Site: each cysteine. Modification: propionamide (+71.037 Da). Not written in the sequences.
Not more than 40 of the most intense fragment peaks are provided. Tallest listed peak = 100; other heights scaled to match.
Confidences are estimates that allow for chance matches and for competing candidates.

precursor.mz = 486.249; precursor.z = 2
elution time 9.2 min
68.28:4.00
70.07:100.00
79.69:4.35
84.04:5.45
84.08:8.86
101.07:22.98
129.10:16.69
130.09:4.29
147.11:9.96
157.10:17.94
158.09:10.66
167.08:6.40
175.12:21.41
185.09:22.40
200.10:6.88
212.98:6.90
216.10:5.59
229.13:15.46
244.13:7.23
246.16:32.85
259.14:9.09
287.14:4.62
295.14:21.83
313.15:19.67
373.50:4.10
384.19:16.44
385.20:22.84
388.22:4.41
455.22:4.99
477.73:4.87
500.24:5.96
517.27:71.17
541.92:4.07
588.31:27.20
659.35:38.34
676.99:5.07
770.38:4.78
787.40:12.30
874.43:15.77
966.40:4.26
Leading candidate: PSQAAPSTGR
Certainty: confident, 99%
Mods: none
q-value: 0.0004
Taxon: Bos taurus
Precursor neutral mass: 970.483 Da
Annotation: 70.07 imm. P; 84.04 imm. Q-NH3; 101.07 imm. Q; 157.10 a(2); 158.09 y(1)-NH3; 167.08 b(2)-H2O; 175.12 y(1); 185.09 b(2); 200.10 int. QA; 216.10 int. SQ; 259.14 y(5)^2; 287.14 int. SQA; 295.14 b(3)-H2O; 313.15 b(3); 384.19 b(4); 385.20 y(8)-H2O^2; 455.22 b(5); 477.73 precursor-NH3^2; 500.24 y(5)-NH3; 517.27 y(5); 588.31 y(6); 659.35 y(7); 770.38 y(8)-NH3; 787.40 y(8); 874.43 y(9)

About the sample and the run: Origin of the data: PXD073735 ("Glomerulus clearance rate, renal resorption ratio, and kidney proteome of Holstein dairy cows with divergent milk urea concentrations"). The sample analysed here came from Bos taurus. Conditions of this sample: strain: German Holstein; material: kidney cortex and medulla; medium: total mixed ration, 15% crude protein. The proteins had been digested by trypsin. For these measurements the instrument was Q Exactive HF.